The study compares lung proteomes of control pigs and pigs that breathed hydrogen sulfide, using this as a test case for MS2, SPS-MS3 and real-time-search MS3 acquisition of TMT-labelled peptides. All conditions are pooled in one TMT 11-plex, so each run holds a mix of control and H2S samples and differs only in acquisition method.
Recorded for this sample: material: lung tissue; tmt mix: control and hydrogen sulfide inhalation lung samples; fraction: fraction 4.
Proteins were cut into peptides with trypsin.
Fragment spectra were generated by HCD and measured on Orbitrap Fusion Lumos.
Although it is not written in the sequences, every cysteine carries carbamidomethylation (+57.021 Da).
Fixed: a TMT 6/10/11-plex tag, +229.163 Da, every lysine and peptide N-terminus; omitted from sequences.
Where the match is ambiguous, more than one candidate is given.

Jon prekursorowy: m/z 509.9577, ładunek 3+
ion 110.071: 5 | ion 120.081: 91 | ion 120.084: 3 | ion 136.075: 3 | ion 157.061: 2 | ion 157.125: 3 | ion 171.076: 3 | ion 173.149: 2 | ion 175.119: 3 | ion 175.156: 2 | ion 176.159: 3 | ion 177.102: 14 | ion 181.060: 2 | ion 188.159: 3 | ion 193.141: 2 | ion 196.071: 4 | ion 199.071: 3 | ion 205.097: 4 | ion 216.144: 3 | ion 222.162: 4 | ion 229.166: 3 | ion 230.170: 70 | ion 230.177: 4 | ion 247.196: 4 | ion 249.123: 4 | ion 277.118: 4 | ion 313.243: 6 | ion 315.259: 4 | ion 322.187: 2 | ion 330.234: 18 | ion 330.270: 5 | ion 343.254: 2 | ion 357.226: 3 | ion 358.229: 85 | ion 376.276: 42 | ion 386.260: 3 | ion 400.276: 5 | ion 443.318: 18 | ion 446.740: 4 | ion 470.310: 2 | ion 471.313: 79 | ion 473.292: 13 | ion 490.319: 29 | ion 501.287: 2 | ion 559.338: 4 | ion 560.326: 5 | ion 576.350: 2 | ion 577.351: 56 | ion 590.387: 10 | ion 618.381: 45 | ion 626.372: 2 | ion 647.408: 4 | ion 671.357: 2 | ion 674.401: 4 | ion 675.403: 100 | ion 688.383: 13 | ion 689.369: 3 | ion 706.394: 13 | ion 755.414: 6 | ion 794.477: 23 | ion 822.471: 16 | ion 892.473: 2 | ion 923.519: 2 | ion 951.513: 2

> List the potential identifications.
QIFGFESNK, secure

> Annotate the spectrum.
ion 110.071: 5 [n/a] | ion 120.081: 91 [immonium F] | ion 120.084: 3 [n/a] | ion 136.075: 3 [n/a] | ion 157.061: 2 [n/a] | ion 157.125: 3 [n/a] | ion 171.076: 3 [n/a] | ion 173.149: 2 [n/a] | ion 175.119: 3 [n/a] | ion 175.156: 2 [n/a] | ion 176.159: 3 [n/a] | ion 177.102: 14 [int(FG-CO)] | ion 181.060: 2 [n/a] | ion 188.159: 3 [n/a] | ion 193.141: 2 [n/a] | ion 196.071: 4 [n/a] | ion 199.071: 3 [n/a] | ion 205.097: 4 [int(FG)] | ion 216.144: 3 [n/a] | ion 222.162: 4 [n/a] | ion 229.166: 3 [n/a] | ion 230.170: 70 [whole tag] | ion 230.177: 4 [n/a] | ion 247.196: 4 [n/a] | ion 249.123: 4 [int(FE-CO)] | ion 277.118: 4 [int(FE)] | ion 313.243: 6 [n/a] | ion 315.259: 4 [n/a] | ion 322.187: 2 [n/a] | ion 330.234: 18 [a(1)] | ion 330.270: 5 [n/a] | ion 343.254: 2 [n/a] | ion 357.226: 3 [n/a] | ion 358.229: 85 [b(1)] | ion 376.276: 42 [y(1)] | ion 386.260: 3 [n/a] | ion 400.276: 5 [n/a] | ion 443.318: 18 [a(2)] | ion 446.740: 4 [y(6)-H2O(2+)] | ion 470.310: 2 [n/a] | ion 471.313: 79 [b(2)] | ion 473.292: 13 [y(2)-NH3] | ion 490.319: 29 [y(2)] | ion 501.287: 2 [n/a] | ion 559.338: 4 [y(3)-H2O] | ion 560.326: 5 [y(3)-NH3] | ion 576.350: 2 [n/a] | ion 577.351: 56 [y(3)] | ion 590.387: 10 [a(3)] | ion 618.381: 45 [b(3)] | ion 626.372: 2 [n/a] | ion 647.408: 4 [a(4)] | ion 671.357: 2 [n/a] | ion 674.401: 4 [n/a] | ion 675.403: 100 [b(4)] | ion 688.383: 13 [y(4)-H2O] | ion 689.369: 3 [y(4)-NH3] | ion 706.394: 13 [y(4)] | ion 755.414: 6 [n/a] | ion 794.477: 23 [a(5)] | ion 822.471: 16 [b(5)] | ion 892.473: 2 [y(6)-H2O] | ion 923.519: 2 [a(6)] | ion 951.513: 2 [b(6)]

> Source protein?
Dysferlin (A0A8D0WS70), residues 438 to 446; number of other genes with the same peptide: 68.

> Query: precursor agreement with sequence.
The m/z calculates to 509.9572, so the error is +0.9 ppm.

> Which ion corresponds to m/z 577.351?
Assignment for m/z 577.351: y(3), i.e. the last 3 residues (SNK), charge 1+.

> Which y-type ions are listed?
y1, y2, y3 and y4.